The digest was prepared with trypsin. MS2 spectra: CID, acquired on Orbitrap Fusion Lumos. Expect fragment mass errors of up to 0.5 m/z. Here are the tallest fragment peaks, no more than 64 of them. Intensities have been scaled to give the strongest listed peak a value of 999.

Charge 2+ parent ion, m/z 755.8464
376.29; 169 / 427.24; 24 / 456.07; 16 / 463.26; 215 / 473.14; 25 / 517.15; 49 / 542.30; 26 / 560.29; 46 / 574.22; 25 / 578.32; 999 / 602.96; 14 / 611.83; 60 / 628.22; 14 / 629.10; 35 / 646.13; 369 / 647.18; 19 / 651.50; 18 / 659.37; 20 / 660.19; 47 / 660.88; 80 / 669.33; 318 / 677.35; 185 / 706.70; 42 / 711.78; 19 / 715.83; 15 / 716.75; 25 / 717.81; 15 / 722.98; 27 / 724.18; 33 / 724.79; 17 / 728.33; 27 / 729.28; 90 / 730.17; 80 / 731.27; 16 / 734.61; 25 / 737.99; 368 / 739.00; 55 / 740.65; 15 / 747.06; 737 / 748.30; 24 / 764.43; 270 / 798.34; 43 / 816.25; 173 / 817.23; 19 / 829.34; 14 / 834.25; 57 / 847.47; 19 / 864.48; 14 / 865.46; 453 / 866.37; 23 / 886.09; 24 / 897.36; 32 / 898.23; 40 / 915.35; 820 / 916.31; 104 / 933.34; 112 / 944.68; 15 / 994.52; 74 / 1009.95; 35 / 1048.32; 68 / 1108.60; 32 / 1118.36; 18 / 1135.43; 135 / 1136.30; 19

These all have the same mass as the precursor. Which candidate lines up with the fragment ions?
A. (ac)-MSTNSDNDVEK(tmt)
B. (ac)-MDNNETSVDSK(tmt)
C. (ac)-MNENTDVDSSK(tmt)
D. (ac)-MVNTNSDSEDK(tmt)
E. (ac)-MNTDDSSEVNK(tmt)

B. Counting the matched b and y ions gives 3 for A, 17 for B, 8 for C, 3 for D and 5 for E.

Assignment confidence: 99%
Ion assignments: [(578.32, "y3"), (915.35, "b8-H2O"), (747.06, "p-H2O++"), (865.46, "y6"), (646.13, "b5"), (669.33, "y10++"), (764.43, "y5"), (463.26, "y2"), (677.35, "y4"), (816.25, "b7-H2O"), (376.29, "y1"), (1135.43, "b10"), (933.34, "b8"), (729.28, "b6-H2O"), (994.52, "y7"), (1048.32, "b9"), (611.83, "y9++"), (834.25, "b7"), (517.15, "b4"), (560.29, "y3-H2O"), (629.10, "b5-NH3"), (1108.60, "y8"), (866.37, "y6 13C"), (1136.30, "b10 13C"), (647.18, "b5 13C")]